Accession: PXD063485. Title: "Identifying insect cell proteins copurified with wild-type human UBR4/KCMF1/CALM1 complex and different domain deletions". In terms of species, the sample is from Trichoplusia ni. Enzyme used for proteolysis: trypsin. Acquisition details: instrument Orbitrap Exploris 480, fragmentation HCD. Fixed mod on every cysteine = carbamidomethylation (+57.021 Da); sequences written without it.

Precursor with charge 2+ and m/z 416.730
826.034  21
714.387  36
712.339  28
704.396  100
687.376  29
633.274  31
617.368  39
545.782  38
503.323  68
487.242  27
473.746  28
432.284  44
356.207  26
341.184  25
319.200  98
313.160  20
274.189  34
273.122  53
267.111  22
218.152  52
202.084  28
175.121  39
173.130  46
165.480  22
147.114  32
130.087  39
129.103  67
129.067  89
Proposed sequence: GASNALTAK
Probability: 99%
Lower-ranked matches: none in contention
Calculated monoisotopic mass: 831.4450 Da
Matched intensity: 62%
Bond coverage: 7 of 8
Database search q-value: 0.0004
Species: Trichoplusia ni
Residues whose order the peaks leave open: G1-A2
Fragment matches: y1 at 147.114, y2 at 218.152, y3 at 319.200, y4 at 432.284, y5 at 503.323, y6 at 617.368, y7 at 704.396, b2 at 129.067, y1-H2O at 129.103, y1-NH3 at 130.087, y7-NH3 at 687.376, internal SN at 202.084, internal ASN at 273.122